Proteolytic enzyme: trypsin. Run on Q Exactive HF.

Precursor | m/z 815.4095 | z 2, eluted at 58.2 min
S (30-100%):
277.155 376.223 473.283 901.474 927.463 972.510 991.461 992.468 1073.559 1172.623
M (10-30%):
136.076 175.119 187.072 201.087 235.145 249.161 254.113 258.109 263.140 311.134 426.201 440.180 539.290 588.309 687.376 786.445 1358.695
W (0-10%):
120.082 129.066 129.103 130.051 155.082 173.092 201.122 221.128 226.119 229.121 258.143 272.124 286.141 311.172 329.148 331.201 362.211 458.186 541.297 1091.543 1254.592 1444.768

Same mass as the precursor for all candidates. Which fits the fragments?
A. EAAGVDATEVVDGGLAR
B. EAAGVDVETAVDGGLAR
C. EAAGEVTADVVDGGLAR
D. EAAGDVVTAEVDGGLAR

Answer: C

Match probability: 0.99
What each peak is: int AG at 129.066; a(2) at 173.092; y(1) at 175.119; int GE at 187.072; b(2) at 201.087; int VT at 201.122; b(3)-H2O at 254.113; int AGE at 258.109; b(3) at 272.124; int GEV at 286.141; b(4)-H2O at 311.134; b(4) at 329.148; b(5)-H2O at 440.180; b(5) at 458.186; y(5) at 473.283; y(6) at 588.309; y(7) at 687.376; y(8) at 786.445; y(9) at 901.474; y(10) at 972.510; y(11) at 1073.559; y(12) at 1172.623; y(14) at 1358.695